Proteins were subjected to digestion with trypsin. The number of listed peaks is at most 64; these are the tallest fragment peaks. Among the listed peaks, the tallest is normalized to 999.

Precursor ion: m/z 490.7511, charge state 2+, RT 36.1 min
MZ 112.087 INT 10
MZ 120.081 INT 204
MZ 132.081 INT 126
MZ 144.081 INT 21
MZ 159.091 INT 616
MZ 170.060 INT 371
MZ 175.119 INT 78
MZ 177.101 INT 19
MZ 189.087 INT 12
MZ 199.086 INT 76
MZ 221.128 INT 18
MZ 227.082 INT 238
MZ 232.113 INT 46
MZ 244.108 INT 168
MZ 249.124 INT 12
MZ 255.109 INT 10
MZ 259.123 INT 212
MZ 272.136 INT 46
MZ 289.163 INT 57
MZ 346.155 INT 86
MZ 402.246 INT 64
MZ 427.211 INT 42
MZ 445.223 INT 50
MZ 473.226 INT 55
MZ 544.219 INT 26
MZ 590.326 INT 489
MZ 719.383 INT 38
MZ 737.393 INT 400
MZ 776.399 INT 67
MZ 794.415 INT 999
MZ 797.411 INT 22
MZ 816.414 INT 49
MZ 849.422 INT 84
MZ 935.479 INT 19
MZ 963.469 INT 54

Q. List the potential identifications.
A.
1) WGFTSLNR, near certain

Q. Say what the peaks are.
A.
175.119 → y1 +R
289.163 → y2 +N
402.246 → y3 +L
590.326 → y5 +TS
737.393 → y6 +F
794.415 → y7 +G
244.108 → b2 +WG
272.136 → y2-NH3
719.383 → y6-H2O
776.399 → y7-H2O
189.087 → internal-TS
221.128 → internal-FT-CO
249.124 → internal-FT
112.087 → immonium R-NH3
120.081 → immonium F
159.091 → immonium W